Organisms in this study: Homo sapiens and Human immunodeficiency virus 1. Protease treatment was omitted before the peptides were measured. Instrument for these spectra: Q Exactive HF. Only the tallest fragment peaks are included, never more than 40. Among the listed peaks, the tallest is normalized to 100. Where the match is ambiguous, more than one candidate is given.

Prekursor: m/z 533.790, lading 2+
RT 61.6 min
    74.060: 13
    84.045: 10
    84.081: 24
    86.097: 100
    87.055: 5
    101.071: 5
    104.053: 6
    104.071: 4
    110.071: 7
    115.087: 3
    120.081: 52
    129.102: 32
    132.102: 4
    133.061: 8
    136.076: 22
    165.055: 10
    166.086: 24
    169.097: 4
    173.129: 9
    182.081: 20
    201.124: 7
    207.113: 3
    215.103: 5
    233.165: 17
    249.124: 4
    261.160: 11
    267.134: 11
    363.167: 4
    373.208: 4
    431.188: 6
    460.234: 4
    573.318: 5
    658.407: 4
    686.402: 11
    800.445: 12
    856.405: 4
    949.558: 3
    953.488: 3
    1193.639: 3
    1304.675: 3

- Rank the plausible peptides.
  ISCRIINTF (0.99)

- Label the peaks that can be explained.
  86.097 (imm. L/I), 120.081 (imm. F), 166.086 (y1), 74.060 (imm. T), 800.445 (b7), 267.134 (y2), 686.402 (b6), 173.129 (a2), 201.124 (b2), 573.318 (b5), 87.055 (imm. N), 363.167 (y3-H2O), 460.234 (b4), 658.407 (a6), 249.124 (y2-H2O), 953.488 (y8)

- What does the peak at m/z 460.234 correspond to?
  m/z 460.234 is due to b4, that is, the first 4 residues (ISCR), charge 1+.